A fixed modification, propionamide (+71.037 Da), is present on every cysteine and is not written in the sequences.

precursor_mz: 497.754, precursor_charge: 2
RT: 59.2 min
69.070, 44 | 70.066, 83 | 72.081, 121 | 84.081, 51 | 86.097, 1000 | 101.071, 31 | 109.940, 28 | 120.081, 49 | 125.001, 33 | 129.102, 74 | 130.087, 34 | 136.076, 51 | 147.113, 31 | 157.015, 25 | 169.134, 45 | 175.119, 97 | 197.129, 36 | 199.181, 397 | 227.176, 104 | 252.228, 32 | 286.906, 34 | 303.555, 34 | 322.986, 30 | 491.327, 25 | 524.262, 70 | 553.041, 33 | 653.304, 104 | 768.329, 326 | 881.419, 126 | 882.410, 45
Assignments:
| m/z | ion |
|---|---|
| 175.119 | y1 +R |
| 524.262 | y3 +YW |
| 653.304 | y4 +E |
| 768.329 | y5 +D |
| 881.419 | y6 +L |
| 227.176 | b2 +IL |
| 199.181 | a2 |
| 86.097 | L/I immonium |
| 136.076 | Y immonium |
Proposed peptide: ILDEYWR
Certainty: almost certain, 99%
Lower-ranked matches: n/a
Modified residues: none
Chemical formula: C47H67N11O13
Monoisotopic mass: 993.4920 Da
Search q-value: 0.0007
From protein: Uromodulin (UMOD, P48733)
Species: Bos taurus

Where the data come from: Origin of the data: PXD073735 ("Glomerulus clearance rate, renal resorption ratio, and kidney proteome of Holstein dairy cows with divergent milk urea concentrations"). Organism: Bos taurus. Sample conditions: strain: German Holstein; material: kidney cortex and medulla; medium: total mixed ration, 15% crude protein. The protein sample was treated with trypsin for digestion. The peptides were measured on Q Exactive HF.